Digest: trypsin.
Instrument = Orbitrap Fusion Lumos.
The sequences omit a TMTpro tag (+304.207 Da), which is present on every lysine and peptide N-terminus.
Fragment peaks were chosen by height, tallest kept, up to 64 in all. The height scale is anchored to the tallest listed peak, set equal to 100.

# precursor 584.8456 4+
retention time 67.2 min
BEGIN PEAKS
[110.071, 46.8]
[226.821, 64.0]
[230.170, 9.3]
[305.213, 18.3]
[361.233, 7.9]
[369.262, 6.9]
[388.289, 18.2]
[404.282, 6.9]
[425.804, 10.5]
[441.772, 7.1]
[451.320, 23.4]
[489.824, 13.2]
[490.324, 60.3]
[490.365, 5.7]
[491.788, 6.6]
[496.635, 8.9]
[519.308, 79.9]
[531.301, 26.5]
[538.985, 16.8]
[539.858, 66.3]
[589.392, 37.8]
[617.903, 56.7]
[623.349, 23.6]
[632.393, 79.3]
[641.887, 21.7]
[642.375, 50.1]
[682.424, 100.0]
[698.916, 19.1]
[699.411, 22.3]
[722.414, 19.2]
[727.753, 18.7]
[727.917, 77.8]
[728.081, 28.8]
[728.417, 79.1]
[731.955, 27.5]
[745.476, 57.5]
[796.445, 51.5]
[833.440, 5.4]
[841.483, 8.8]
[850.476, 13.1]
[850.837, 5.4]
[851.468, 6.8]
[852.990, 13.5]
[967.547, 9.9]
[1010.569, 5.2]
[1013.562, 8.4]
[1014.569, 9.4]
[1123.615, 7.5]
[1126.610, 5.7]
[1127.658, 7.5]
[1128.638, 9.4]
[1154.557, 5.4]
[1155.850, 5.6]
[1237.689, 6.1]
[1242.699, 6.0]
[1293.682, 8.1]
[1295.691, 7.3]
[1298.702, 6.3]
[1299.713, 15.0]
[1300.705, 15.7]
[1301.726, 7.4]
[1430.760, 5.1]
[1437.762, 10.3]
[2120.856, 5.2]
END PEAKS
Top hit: VDLLHGDKQVYTLAR - 99%
Modifications: only the fixed ones | Theoretical neutral mass: 2335.3509 Da | Error: +1.0 ppm | Matched intensity: 44% | Bond coverage: 10 of 14
Assignments: 623.349: y5+, 722.414: y6+, 850.476: y7+, 641.887: y8++, 699.411: y9++, 727.917: y10++, 796.445: y11++, 531.301: y11+++, 852.990: y12++, 404.282: b1+, 519.308: b2+, 632.393: b3+, 745.476: b4+, 441.772: b5++, 538.985: b9+++, 110.071: imm(H), 305.213: cleaved tag, 728.417: y10++ isotope